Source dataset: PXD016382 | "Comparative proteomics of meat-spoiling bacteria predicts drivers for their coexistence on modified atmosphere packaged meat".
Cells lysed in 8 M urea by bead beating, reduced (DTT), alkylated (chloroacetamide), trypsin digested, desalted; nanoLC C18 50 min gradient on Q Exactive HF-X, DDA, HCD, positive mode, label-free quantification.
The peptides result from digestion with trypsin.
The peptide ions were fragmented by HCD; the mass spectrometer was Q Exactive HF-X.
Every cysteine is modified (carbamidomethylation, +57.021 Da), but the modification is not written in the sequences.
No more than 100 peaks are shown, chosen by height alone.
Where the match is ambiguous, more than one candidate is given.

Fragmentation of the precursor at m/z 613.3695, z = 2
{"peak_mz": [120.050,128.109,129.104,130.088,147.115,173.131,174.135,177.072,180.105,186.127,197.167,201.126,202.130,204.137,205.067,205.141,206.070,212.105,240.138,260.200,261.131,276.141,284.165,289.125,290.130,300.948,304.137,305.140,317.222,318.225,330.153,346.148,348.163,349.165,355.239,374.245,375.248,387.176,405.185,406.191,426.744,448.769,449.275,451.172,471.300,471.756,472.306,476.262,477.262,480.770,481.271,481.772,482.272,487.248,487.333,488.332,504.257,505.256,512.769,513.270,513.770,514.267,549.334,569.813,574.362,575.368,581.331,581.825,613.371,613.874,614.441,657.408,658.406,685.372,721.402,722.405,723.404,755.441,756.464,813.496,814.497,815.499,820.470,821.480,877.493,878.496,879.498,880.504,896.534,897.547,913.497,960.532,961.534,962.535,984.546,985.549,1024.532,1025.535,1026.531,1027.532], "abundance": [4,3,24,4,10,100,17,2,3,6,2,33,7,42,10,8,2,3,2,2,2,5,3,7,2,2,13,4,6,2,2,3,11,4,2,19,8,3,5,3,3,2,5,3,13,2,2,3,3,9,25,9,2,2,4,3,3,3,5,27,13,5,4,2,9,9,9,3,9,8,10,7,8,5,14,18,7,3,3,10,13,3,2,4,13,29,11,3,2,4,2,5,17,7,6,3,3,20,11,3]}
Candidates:
#1 KIADDLVPNIK, fairly confident, 90%
Modified residues: none; Molecular formula: C55H96N14O17; Theoretical neutral mass: 1224.7078 Da; Explained intensity: 13%; Bonds covered: 5 of 10; Observed mass: 1224.724 Da; Order not shown by the fragments: K1-I2, A3-V7
Fragment matches: {"129.104": "y1-18", "130.088": "y1-17", "147.115": "y1", "260.200": "y2", "374.245": "y3", "375.248": "y3+i", "471.300": "y4", "472.306": "y4+i", "613.371": "precursor(2+)", "613.874": "precursor(2+)+i", "755.441": "b7", "984.546": "y9", "985.549": "y9+i"}
Another precursor seems to contribute: SIM(+15.99)GVM(+15.99)SLGIGK (2+), giving b2 201.126, y2 204.137, y3 317.222, b3 348.163, b4 405.185, y5 487.333, b5 504.257, y6 574.362, y7 721.402, y8 820.470, y9 877.493, y10 1024.532